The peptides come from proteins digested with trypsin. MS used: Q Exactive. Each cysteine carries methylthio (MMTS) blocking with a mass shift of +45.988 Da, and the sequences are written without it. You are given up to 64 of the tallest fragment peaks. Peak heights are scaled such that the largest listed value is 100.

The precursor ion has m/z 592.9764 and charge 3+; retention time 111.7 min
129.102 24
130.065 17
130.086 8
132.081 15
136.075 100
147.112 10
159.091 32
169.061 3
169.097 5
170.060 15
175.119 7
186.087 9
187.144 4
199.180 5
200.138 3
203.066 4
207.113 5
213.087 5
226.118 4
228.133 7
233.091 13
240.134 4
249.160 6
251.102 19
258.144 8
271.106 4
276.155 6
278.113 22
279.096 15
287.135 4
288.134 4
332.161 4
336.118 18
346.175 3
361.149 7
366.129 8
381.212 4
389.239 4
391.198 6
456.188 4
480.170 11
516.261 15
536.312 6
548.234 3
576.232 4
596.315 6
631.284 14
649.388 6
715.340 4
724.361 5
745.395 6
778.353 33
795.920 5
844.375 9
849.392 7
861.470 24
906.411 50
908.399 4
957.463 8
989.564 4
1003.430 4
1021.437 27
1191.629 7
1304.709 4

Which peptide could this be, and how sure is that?
WTGQLSDKPDIFLEK 99%

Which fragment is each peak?
147.112 -> y1 +K; 276.155 -> y2 +E; 389.239 -> y3 +L; 536.312 -> y4 +F; 649.388 -> y5 +I; 861.470 -> y7 +PD; 989.564 -> y8 +K; 1191.629 -> y10 +SD; 596.315 -> y10^2; 1304.709 -> y11 +L; 745.395 -> y13^2 +GQ; 795.920 -> y14^2 +T; 288.134 -> b2 +WT; 129.102 -> y1-H2O; 130.086 -> y1-NH3; 258.144 -> y2-H2O; 456.188 -> b4-NH3; 287.135 -> int TGQ; 159.091 -> imm W

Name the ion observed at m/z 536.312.
Identity of m/z 536.312: y4 - the last 4 residues (FLEK), charge 1+.

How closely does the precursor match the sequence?
Since the calculated m/z is 592.9771, the error works out to -1.1 ppm.

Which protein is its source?
Vacuolar transporter chaperone complex subunit 2 (VTC2, P43585), residues 308 to 322.